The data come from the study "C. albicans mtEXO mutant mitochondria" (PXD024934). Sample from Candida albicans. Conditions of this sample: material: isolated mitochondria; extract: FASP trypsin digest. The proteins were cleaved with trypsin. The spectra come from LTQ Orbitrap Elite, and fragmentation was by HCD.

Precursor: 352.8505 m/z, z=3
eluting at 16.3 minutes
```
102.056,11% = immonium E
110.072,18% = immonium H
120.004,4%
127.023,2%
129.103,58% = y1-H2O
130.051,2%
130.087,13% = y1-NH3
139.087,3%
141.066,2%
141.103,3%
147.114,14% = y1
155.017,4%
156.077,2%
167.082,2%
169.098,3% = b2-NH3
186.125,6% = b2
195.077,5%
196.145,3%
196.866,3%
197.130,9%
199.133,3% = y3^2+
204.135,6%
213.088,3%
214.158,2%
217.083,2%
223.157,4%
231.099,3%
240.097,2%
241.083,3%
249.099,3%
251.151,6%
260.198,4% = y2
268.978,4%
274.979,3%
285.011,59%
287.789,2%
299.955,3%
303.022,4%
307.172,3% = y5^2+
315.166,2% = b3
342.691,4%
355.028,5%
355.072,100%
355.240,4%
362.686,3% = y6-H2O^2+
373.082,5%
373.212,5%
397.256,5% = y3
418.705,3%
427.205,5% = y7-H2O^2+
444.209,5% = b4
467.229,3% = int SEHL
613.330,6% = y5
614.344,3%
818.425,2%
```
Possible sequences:
#1 GKEESEHLK	0.99
Protein's organism: Candida albicans